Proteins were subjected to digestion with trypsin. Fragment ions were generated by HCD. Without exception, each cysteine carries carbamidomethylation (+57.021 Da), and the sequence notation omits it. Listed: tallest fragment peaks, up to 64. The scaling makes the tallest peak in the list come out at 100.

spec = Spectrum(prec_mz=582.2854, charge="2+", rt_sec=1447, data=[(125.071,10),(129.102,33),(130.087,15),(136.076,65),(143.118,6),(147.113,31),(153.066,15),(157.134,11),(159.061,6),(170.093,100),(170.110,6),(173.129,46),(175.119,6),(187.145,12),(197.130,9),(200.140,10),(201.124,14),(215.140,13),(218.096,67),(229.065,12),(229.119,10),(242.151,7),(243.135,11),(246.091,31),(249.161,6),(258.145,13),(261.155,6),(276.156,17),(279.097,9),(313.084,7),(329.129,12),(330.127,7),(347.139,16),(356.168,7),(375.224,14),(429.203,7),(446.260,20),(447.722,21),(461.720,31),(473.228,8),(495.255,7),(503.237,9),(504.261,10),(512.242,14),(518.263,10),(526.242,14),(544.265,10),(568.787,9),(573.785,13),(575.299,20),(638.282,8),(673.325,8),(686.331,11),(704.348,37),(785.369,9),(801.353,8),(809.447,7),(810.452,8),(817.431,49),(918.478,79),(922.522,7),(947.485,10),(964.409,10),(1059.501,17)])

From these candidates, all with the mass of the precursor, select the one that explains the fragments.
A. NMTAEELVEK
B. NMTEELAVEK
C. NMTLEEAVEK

C
Matched b and y ion counts: 7 for A, 8 for B and 10 for C.

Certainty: very high, 99%
Fragment assignments:
- y1, 147.113
- y2, 276.156
- y3, 375.224
- y4, 446.260
- y5, 575.299
- y6, 704.348
- y7, 817.431
- y8, 918.478
- b2, 246.091
- b3, 347.139
- y1-H2O, 129.102
- y1-NH3, 130.087
- y2-H2O, 258.145
- y6-H2O, 686.331
- b2-NH3, 229.065
- b3-H2O, 329.129
- a2, 218.096
- internal TLEE, 473.228